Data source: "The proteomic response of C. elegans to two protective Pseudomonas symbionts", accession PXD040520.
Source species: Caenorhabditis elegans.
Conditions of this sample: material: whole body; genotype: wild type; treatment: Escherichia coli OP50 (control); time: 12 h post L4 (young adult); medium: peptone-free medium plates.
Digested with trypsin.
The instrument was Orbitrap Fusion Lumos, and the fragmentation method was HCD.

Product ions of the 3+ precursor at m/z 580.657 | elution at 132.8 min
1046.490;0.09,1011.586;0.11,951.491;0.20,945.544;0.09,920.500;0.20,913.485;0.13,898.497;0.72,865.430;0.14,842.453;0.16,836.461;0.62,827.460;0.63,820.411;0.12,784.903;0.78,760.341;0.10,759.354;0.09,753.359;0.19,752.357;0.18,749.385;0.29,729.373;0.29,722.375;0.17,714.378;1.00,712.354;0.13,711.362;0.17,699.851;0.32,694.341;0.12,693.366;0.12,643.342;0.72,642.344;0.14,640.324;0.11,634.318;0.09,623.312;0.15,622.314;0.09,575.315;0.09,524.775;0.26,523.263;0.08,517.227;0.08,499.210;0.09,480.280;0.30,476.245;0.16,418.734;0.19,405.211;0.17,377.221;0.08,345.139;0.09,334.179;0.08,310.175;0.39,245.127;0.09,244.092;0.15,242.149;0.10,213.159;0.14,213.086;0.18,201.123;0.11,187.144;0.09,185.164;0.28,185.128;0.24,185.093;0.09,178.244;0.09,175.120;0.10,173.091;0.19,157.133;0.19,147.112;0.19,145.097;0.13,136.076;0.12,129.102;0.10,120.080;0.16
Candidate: IVNETTAIALAYGIYK
Confidence: confident
Formula: C81H130N18O24 | Monoisotopic mass: 1738.9505 Da | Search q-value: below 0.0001 | Organism: Caenorhabditis elegans | Measured neutral mass: 1738.949 Da
Peaks accounted for:
147.112	y1
310.175	y2
480.280	y4
643.342	y5
714.378	y6
827.460	y7
898.497	y8
1011.586	y9
213.159	b2
729.373	b7
842.453	b8
913.485	b9
129.102	y1-H2O
640.324	b6-H2O
711.362	b7-H2O
712.354	b7-NH3
185.164	a2
145.097	int. TA-CO
157.133	int. AI-CO
173.091	int. TA
185.128	int. AI
244.092	int. NE
345.139	int. NET
405.211	int. LAYG
136.076	Imm-Y